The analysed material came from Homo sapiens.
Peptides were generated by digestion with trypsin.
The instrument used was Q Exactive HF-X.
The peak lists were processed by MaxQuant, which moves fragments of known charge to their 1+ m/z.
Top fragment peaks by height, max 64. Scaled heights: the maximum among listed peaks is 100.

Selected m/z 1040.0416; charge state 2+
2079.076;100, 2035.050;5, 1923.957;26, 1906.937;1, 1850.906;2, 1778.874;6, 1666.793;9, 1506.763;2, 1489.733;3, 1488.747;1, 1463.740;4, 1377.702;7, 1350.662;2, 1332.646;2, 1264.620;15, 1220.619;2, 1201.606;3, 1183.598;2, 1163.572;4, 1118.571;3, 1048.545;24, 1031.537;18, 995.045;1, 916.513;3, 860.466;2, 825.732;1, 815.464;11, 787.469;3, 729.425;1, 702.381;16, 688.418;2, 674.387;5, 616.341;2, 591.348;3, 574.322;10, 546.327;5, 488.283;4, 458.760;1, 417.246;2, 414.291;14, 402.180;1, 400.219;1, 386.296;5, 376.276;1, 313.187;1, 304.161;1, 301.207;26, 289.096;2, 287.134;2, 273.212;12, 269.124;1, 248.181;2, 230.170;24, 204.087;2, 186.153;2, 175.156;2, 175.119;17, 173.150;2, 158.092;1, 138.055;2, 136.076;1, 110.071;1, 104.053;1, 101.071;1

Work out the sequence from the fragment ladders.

From precursor m/z 1040.0416 and charge 2+, the neutral mass comes to 2078.069 Da.

y ladder from the C-terminus, baseline water + proton = 19.018:
y1 175.119: +156.101 = R
y2 304.161: +129.042 = E
y3 417.246: +113.085 = L/I
y4 488.283: +71.037 = A
y5 616.341: +128.058 = Q
y6 729.425: +113.084 = L/I
y7 860.466: +131.041 = M
y9 1048.545: +188.079 = possibly G + M, or S + T
y10 1163.572: +115.027 = D
y11 1264.620: +101.048 = T
y12 1377.702: +113.082 = L/I
y 1778.874: +401.172 = an unread stretch
How far from the last y ion to MH+? 300.20 = A with the terminal +229.16

The b series goes from the N-terminus, and its starting value is a proton (1.007):
b1 301.207: +300.200 = A with the terminal +229.16
b2 414.291: +113.084 = L/I
b3 574.322: +160.031 = C(+57.02)
b4 702.381: +128.059 = Q
b5 815.464: +113.083 = L/I
b6 916.513: +101.049 = T
b7 1031.537: +115.024 = D
b8 1118.571: +87.034 = S
b10 1350.662: +232.091 = possibly M + T
b11 1463.740: +113.078 = L/I

Joining the ladders at b 1118.571 and y 860.466: 101.05 = T

The peptide matched here is [TMT6plex]-ALC[Carbamidomethyl]QITDSTMLQAIER; its mass is calculated as 2078.070 Da. The ladders do not distinguish L from I.

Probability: 99%
Ions assigned: 175.119 y1, 304.161 y2, 417.246 y3, 488.283 y4, 616.341 y5, 729.425 y6, 860.466 y7, 1048.545 y9, 1163.572 y10, 1264.620 y11, 1377.702 y12, 1778.874 y15, 301.207 b1, 414.291 b2, 574.322 b3, 702.381 b4, 815.464 b5, 916.513 b6, 1031.537 b7, 1118.571 b8, 1350.662 b10, 1463.740 b11, 158.092 y1-NH3, 287.134 y2-NH3, 400.219 y3-NH3, 1488.747 y13-NH3, 1201.606 b9-H2O, 1332.646 b10-H2O, 273.212 a1, 386.296 a2, 546.327 a3, 674.387 a4, 787.469 a5, 2079.076 precursor, 289.096 C[Carbamidomethyl]Q internal, 313.187 LQA internal, 402.180 LC[Carbamidomethyl]Q internal, 101.071 Imm-Q, 104.053 Imm-M, 230.170 tag ion